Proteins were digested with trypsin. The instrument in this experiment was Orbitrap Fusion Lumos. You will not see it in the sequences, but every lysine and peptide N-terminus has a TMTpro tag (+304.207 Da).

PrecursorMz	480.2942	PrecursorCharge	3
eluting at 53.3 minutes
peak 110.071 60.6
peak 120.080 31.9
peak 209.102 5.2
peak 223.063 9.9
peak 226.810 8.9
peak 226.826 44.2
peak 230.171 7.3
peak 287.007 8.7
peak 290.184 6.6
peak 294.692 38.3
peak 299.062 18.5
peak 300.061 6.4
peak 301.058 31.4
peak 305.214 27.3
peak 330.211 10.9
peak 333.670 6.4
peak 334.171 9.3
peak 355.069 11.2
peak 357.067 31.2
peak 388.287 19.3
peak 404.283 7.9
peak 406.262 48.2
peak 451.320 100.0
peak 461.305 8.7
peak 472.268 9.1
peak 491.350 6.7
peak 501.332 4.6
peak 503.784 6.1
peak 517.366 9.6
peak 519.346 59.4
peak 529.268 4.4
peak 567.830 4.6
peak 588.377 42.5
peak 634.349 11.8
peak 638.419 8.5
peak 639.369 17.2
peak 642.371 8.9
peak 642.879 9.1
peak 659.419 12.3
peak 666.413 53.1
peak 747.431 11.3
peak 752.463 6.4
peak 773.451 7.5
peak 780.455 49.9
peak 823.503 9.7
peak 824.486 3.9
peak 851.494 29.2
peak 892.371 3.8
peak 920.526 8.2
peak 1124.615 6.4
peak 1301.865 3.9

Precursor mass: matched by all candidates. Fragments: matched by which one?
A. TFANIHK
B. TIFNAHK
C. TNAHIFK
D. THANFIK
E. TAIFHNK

Select B (TIFNAHK).

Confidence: near certain
Ion assignments:
451.320 y(1)
110.071 imm H
519.346 b(2)
666.413 b(3)
780.455 b(4)
406.262 b(1)
588.377 y(2)
294.692 y(2)^2
120.080 imm F
851.494 b(5)
305.214 cleaved tag
659.419 y(3)
330.211 y(3)^2
823.503 a(5)
638.419 a(3)
920.526 y(5)
773.451 y(4)
491.350 a(2)
752.463 a(4)
209.102 int(AH)
501.332 b(2)-H2O